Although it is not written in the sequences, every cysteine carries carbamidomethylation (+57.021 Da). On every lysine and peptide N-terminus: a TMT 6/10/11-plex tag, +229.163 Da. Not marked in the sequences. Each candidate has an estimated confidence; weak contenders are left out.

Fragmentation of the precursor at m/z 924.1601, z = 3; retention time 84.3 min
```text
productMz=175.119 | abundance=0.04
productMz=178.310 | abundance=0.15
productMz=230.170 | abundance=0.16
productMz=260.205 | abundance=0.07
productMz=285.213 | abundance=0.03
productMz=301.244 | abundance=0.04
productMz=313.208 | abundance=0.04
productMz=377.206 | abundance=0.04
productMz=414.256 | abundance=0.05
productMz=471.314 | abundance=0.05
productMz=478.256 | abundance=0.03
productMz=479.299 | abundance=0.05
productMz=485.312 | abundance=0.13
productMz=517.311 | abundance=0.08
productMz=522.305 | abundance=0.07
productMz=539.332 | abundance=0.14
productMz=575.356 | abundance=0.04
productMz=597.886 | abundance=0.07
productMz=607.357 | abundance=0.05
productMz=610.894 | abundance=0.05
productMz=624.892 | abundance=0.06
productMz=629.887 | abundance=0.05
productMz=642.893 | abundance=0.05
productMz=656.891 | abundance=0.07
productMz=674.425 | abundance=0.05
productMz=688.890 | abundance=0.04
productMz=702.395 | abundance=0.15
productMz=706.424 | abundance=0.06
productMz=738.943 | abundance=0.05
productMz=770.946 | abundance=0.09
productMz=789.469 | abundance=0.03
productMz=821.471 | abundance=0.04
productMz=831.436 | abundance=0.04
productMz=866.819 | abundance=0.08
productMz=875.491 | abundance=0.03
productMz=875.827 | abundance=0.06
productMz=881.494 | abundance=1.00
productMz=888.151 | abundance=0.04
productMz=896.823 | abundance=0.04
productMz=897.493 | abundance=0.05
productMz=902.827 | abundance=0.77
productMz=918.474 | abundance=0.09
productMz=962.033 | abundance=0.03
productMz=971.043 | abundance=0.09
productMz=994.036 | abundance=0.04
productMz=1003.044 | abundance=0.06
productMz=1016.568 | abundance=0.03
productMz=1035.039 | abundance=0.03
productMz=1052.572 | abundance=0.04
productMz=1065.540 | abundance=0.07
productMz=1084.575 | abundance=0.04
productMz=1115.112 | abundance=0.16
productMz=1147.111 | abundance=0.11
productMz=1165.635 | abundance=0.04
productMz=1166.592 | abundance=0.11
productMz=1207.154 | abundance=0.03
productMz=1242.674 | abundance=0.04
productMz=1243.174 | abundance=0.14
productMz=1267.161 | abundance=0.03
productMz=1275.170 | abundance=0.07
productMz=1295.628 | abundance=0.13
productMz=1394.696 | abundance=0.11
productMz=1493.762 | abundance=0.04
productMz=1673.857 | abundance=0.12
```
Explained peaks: y1 at 175.119, cleaved tag at 230.170, b1 at 377.206, b2-CH4SO at 414.256, b2 at 478.256, b5++ at 517.311, y5-NH3 at 522.305, y5 at 539.332, b8++ at 688.890, y6 at 702.395, y7 at 831.436, parent-CH4SO+++ at 902.827, y8 at 918.474, b14++ at 1035.039, y9 at 1065.540, y18-CH4SO++ at 1115.112, y18++ at 1147.111, y10 at 1166.592, y11 at 1295.628, y12 at 1394.696, y13 at 1493.762, y15-CH4SO at 1673.857
Peptide call: M[Oxidation]TPTKPM[Oxidation]VVETFSEYPPLGR
Conf.: almost certain
PTMs: oxidation on M1 and oxidation on M7
Chemical formula: C119[13C]8H202N26[15N]2O36S2
Explained intensity: 44%
Cleavages seen: 13 of 19
Order not fixed by the main ion series: P3-K5, P6-M7, P16-G19

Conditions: The sample was taken from Arabidopsis thaliana. Sample details: strain: Col-4; material: seedlings; genotype: wild type; medium: half-strength Murashige and Skoog, 1% sucrose, agar; fraction: 5. Digest: trypsin. Measured on Orbitrap Fusion Lumos (HCD).